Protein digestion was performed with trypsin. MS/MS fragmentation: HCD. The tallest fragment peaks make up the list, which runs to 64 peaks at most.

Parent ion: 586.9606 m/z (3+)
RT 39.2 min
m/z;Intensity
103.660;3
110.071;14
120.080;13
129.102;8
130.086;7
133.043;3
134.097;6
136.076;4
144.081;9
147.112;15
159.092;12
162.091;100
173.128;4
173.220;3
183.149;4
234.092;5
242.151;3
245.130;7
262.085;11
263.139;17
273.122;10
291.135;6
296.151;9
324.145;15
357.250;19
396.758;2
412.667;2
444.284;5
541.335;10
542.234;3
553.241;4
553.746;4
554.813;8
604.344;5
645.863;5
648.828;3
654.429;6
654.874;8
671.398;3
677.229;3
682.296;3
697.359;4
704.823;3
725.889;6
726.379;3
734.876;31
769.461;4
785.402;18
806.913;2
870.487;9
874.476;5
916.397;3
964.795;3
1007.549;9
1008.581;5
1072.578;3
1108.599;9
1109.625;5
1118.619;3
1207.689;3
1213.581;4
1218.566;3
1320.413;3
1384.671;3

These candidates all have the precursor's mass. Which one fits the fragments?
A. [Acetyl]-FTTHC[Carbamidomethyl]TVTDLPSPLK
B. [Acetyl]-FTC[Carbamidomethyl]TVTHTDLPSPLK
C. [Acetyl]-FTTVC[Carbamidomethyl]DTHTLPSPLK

B, [Acetyl]-FTC[Carbamidomethyl]TVTHTDLPSPLK.

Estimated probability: 99%
Assigned peaks: 147.112 = y1, 357.250 = y3, 444.284 = y4, 541.335 = y5, 654.429 = y6, 870.487 = y8, 1007.549 = y9, 1108.599 = y10, 554.813 = y10²⁺, 1207.689 = y11, 604.344 = y11²⁺, 654.874 = y12²⁺, 734.876 = y13²⁺, 785.402 = y14²⁺, 291.135 = b2, 553.241 = b9²⁺, 1218.566 = b10, 129.102 = y1-H2O, 130.086 = y1-NH3, 645.863 = y12-H2O²⁺, 273.122 = b2-H2O, 162.091 = a1, 263.139 = a2, 234.092 = internal-TC[Carbamidomethyl]-CO, 262.085 = internal-TC[Carbamidomethyl], 110.071 = imm H, 120.080 = imm F, 133.043 = imm C(cam), 553.746 = b9²⁺ isotope